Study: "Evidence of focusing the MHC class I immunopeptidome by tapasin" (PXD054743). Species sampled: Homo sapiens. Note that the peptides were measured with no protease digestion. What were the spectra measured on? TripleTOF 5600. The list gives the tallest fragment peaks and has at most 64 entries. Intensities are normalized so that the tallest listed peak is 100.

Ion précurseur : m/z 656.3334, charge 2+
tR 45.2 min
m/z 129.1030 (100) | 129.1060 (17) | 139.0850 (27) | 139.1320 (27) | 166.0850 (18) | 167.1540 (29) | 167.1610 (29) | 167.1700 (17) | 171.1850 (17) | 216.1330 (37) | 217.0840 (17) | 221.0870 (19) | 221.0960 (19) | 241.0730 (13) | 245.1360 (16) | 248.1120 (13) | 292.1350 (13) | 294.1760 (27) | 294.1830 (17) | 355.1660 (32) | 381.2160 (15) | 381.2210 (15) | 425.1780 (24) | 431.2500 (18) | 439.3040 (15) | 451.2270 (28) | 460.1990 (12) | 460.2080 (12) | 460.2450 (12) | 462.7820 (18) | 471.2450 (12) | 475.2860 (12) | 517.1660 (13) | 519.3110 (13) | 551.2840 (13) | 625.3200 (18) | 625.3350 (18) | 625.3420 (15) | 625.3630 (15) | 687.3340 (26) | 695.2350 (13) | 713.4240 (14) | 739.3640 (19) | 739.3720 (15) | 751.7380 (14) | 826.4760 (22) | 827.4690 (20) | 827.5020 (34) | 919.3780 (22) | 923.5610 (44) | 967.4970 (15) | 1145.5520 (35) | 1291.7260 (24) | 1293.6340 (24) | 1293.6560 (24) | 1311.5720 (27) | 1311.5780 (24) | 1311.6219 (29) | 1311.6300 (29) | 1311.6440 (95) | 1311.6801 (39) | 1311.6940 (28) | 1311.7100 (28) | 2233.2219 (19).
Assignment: SEKDINPFSKF, probability 90%
Modified residues: none
Elemental formula: C60H90N14O19
Calculated mass: 1310.6507 Da
Matched intensity: 10%
Bond coverage: 8 of 10
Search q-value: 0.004
Source protein: Nuclear receptor coactivator 7 (NCOA7, Q8NI08)
Organism: Homo sapiens
Peak assignments: 166.09 (y(1)), 217.08 (b(2)), 294.18 (y(2)), 381.22 (y(3)), 460.21 (b(4)), 625.34 (y(5)), 687.33 (b(6)), 739.37 (y(6)), 967.50 (y(8))